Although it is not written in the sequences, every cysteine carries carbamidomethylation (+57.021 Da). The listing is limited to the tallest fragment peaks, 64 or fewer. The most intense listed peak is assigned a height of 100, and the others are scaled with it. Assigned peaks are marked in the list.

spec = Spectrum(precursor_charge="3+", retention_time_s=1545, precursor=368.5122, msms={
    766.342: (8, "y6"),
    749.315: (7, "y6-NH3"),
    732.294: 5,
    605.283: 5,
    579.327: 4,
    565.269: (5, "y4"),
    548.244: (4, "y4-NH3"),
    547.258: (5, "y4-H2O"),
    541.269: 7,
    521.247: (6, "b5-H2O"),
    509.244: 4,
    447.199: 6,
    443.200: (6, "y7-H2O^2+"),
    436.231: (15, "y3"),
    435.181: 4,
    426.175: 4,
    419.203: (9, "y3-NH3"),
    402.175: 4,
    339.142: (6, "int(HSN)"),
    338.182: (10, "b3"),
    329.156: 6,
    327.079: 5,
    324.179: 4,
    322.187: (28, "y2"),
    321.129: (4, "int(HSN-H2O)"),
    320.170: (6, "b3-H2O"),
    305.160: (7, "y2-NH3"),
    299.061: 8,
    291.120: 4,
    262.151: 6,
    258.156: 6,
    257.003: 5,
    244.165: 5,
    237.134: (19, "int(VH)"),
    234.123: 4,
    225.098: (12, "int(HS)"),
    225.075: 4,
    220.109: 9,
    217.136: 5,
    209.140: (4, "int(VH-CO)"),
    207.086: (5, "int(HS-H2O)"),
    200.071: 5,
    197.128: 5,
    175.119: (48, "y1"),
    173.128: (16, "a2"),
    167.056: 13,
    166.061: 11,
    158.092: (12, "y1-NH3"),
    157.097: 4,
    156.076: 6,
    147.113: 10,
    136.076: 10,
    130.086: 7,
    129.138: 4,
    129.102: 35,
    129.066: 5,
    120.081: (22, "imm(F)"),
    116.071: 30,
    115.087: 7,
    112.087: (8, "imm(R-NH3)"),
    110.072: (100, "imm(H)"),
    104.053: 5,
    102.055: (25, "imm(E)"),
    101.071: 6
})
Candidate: TVHSNENFR
Est. probability: 0.99
Runners-up: -
PTMs: none
Calculated monoisotopic mass: 1102.5156 Da
Explained intensity: 59%
Backbone bonds with an ion: 5 of 8
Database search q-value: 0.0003
Neutral mass: 1102.515 Da
Residues whose order the peaks leave open: T1-H3, S4-N5

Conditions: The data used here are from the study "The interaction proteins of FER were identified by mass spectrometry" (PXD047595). Origin (species): Arabidopsis thaliana. Conditions of this sample: genotype: FER-GFP transgenic; treatment: FER-GFP pull-down. Digestion protease: trypsin. Tandem mass spectra were obtained on Q Exactive Plus by means of HCD fragmentation.